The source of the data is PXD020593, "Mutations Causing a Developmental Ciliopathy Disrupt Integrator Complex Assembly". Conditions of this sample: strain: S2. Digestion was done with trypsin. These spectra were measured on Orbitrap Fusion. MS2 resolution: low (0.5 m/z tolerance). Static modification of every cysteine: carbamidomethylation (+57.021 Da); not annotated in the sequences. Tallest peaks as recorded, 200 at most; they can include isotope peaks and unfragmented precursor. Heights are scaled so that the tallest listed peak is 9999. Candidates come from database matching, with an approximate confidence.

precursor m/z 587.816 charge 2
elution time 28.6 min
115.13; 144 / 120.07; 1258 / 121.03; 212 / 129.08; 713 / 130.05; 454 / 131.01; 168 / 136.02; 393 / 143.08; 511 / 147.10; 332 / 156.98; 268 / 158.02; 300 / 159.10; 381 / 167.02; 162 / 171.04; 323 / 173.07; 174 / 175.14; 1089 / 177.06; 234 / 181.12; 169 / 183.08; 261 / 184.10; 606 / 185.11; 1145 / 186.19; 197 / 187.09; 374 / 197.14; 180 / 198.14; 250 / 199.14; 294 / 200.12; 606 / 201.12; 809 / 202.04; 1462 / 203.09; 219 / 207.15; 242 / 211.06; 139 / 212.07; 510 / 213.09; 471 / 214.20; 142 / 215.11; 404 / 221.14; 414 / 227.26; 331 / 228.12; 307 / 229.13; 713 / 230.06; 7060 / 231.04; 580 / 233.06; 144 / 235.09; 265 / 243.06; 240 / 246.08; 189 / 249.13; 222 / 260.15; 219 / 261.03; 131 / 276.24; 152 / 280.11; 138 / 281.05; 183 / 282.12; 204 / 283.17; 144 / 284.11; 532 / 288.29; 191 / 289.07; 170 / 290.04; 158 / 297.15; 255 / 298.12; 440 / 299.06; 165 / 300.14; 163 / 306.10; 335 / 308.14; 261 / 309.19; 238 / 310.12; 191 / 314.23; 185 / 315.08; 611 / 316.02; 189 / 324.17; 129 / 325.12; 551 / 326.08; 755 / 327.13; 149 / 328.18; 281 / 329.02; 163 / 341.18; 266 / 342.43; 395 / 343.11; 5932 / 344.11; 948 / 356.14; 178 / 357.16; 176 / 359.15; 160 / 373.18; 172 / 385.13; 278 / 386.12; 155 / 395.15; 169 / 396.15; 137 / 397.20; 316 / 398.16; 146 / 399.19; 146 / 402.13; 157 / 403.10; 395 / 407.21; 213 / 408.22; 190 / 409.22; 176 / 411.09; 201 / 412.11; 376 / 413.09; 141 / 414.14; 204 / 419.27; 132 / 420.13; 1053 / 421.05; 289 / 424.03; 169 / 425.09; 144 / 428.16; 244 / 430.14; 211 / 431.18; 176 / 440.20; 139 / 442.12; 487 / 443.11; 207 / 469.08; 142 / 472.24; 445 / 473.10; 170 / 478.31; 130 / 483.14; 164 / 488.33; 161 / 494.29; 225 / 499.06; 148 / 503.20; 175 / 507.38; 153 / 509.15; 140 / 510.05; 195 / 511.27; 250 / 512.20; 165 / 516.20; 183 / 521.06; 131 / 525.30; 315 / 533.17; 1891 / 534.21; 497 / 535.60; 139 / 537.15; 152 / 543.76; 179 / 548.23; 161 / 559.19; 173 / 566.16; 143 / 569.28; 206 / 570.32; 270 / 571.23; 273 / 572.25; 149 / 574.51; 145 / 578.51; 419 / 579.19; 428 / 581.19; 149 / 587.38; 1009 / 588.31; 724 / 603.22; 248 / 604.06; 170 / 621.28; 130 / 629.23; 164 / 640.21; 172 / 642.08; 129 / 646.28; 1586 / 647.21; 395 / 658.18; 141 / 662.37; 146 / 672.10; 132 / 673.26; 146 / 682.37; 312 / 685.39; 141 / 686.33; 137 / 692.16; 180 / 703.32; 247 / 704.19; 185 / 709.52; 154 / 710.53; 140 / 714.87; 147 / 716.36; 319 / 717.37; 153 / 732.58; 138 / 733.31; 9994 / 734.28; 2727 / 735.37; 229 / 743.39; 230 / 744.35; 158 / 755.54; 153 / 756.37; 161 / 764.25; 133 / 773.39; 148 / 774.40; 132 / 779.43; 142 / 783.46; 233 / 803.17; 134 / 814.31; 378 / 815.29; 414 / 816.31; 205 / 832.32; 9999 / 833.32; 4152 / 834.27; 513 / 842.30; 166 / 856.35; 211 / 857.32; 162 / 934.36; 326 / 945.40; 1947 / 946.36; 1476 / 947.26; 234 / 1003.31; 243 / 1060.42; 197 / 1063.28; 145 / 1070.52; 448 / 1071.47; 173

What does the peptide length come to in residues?
10 residues.

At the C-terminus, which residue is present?
Residue: arginine (R).

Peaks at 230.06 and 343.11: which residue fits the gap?
Peak-to-peak difference 113.05; matches leucine or isoleucine (L/I), residue mass 113.08.

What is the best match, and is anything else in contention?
{"NDIVSLLNMR": "99%"}

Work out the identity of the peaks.
* 156.98 = y1-H2O
* 158.02 = y1-NH3
* 175.14 = y1
* 202.04 = a2
* 212.07 = b2-H2O
* 230.06 = b2
* 306.10 = y2
* 315.08 = a3
* 325.12 = b3-H2O
* 326.08 = b3-NH3
* 343.11 = b3
* 403.10 = y3-NH3
* 414.14 = a4
* 420.13 = y3
* 421.05 = y3 M+1
* 442.12 = b4
* 511.27 = b5-H2O
* 533.17 = y4
* 534.21 = y4 M+1
* 646.28 = y5
* 647.21 = y5 M+1
* 733.31 = y6
* 734.28 = y6 M+1
* 832.32 = y7
* 833.32 = y7 M+1
* 945.40 = y8
* 946.36 = y8 M+1

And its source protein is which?
E3 ubiquitin-protein ligase Iruka (Iru, Q9VHI7, Drosophila melanogaster), residues 98 to 107.

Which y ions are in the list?
y1, y2, y3, y4, y5, y6, y7 and y8.

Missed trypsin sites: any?
It has none.